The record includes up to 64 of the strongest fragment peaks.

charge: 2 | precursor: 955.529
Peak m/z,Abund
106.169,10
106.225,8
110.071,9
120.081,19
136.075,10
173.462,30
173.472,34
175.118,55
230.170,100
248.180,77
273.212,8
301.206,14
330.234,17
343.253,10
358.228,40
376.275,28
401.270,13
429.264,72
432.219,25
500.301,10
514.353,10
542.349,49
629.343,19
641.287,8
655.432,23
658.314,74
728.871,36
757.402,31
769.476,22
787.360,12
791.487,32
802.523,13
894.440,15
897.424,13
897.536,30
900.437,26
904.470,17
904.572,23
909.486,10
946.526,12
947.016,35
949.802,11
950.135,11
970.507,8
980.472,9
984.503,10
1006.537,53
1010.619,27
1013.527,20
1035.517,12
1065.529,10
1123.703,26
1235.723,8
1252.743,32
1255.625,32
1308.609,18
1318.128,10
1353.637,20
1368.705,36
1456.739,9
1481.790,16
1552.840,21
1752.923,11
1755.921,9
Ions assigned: 175.12 = y1, 432.22 = y4, 658.31 = y6, 787.36 = y7, 900.44 = y8, 1013.53 = y9, 1255.63 = y11, 1368.71 = y12, 1481.79 = y13, 1552.84 = y14, 358.23 = b1, 429.26 = b2, 542.35 = b3, 655.43 = b4, 769.48 = b5, 897.54 = b6, 1010.62 = b7, 1123.70 = b8, 1252.74 = b9, 641.29 = y6-NH3, 1235.72 = b9-NH3, 330.23 = a1, 401.27 = a2, 514.35 = a3, 946.53 = prec-H2O 2+, 947.02 = prec-NH3 2+, 230.17 = tag ion
Rank 1: (tmt)-QAILNQILEPEAADR (prob. 99%)
Intensity explained: 55%; Backbone bonds with an ion: 11 of 14; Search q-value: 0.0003; From protein: Uncharacterized protein (CTHT_0013120, G0S1C6); Residues: 45-59; Observed mass: 1909.043 Da
Looks chimeric with: (tmt)-LLTYAIPPGEYSK(tmt) [z=2] - 376.28 = y1, 791.49 = b5, 904.57 = b6, 909.49 = y6, 1006.54 = y7

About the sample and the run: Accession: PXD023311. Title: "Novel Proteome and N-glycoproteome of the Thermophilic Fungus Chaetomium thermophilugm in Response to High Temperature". The specimen is from Thermochaetoides thermophila. Experimental condition: strain: CGMCC 3.17990; material: mycelium; medium: CCM medium; time: 3 days growth; temperature: 30, 50 and 55 °C mixed in one TMT set; fraction: 18. Protease used: trypsin. Run on Q Exactive Plus, fragmented with HCD.